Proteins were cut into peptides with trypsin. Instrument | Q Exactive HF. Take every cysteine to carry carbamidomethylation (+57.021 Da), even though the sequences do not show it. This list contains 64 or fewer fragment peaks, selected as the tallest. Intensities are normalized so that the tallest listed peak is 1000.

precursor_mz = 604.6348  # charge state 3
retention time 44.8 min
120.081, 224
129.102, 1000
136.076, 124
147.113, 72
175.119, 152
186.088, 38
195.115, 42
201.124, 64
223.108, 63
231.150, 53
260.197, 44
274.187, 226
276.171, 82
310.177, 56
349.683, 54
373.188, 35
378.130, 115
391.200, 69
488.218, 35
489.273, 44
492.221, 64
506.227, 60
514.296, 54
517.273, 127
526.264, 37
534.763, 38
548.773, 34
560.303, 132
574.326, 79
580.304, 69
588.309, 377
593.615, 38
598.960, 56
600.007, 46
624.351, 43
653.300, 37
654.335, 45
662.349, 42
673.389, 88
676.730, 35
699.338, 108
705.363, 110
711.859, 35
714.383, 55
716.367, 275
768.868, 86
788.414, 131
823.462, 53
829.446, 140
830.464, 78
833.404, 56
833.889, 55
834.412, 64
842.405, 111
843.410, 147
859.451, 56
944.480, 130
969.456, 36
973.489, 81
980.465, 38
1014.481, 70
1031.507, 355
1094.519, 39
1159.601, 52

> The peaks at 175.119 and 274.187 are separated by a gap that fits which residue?
The interval measures 99.068 and matches valine (V), residue mass 99.068.

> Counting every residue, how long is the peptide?
It has 15 residues.

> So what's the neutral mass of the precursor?
The neutral mass is 1810.883 Da, from (m/z − 1.00728) × 3.

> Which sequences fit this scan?
  KFDDFKSDLQANEVR, very strong

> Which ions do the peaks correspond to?
immonium F at 120.081 | y1 at 175.119 | int AN at 186.088 | y2 at 274.187 | b2 at 276.171 | y6-H2O++ at 349.683 | b3-H2O at 373.188 | int FDD at 378.130 | b3 at 391.200 | b4-H2O at 488.218 | b8++ at 492.221 | b4 at 506.227 | y4 at 517.273 | b9++ at 548.773 | y10++ at 580.304 | y5 at 588.309 | parent-NH3+++ at 598.960 | b5 at 653.300 | y6-NH3 at 699.338 | y6 at 716.367 | y13++ at 768.868 | y7 at 829.446 | y14-H2O++ at 833.404 | y14-NH3++ at 833.889 | y14++ at 842.405 | y8 at 944.480 | y9-NH3 at 1014.481 | y9 at 1031.507 | y10 at 1159.601